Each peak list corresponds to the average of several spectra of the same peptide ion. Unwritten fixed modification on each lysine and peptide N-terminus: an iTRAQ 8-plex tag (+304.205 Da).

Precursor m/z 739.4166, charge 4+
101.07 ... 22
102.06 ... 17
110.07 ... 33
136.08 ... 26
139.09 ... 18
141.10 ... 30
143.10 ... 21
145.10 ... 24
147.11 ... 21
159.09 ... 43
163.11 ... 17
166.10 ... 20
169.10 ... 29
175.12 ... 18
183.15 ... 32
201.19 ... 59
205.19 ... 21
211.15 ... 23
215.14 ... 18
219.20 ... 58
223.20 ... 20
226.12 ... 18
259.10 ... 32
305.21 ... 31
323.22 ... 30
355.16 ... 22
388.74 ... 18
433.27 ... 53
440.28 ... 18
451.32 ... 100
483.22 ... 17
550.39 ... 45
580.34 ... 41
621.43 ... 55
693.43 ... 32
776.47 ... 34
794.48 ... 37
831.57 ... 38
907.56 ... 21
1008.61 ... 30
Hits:
- QFLTLTPAGEQSVDFANPLAVK (0.90)
Calculated mass: 2953.6374 Da; Matched intensity: 49%; Order not fixed by the main ion series: P7-N17, P18-L19
What each peak is: 451.32 is y1, 550.39 is y2, 621.43 is y3, 831.57 is y5, 433.27 is b1, 580.34 is b2, 693.43 is b3, 794.48 is b4, 907.56 is b5, 1008.61 is b6, 776.47 is b4-H2O, 226.12 is int(PAG), 355.16 is int(PAGE), 483.22 is int(PAGEQ), 101.07 is immonium Q, 102.06 is immonium E, 305.21 is tag ion

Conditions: Biological source: Escherichia coli. Fragmentation: HCD.